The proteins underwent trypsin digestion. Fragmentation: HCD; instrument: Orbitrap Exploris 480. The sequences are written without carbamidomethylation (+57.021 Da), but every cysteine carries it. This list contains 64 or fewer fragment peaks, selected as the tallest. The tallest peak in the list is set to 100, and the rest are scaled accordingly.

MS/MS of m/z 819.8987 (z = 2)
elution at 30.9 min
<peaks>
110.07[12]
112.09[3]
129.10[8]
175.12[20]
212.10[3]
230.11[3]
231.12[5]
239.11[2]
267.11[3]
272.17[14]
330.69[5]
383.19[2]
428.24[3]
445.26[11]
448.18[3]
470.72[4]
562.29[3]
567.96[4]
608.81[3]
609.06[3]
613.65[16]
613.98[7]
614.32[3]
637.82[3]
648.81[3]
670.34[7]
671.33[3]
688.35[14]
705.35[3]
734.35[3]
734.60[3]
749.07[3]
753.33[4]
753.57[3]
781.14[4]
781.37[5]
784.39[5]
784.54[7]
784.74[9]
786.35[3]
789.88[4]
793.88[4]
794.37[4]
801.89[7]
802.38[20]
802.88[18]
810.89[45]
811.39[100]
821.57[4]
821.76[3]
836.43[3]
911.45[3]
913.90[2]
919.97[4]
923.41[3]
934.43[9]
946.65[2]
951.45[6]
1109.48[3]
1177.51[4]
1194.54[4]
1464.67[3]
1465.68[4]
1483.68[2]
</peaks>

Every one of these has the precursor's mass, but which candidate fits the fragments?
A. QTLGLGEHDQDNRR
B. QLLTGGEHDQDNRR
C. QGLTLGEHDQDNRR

QTLGLGEHDQDNRR (A).

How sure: firm
Fragment annotation:
prec-NH3²⁺	811.39
prec-H2O²⁺	810.89
y1	175.12
y5	688.35
imm. H	110.07
y3	445.26
b9-NH3	934.43
y5-H2O	670.34
b9	951.45
b11	1194.54
b11-NH3	1177.51
y7²⁺	470.72
b13 13C	1465.68
y12²⁺	705.35
internal EH	267.11
y11²⁺	648.81
b2-H2O	212.10
b2	230.11
imm. R-NH3	112.09
b13	1464.67
y5-NH3	671.33
y3-NH3	428.24
y6-NH3	786.35
y9-NH3	1109.48
b8	836.43
y7-NH3	923.41
internal EH-CO	239.11
b4-NH3	383.19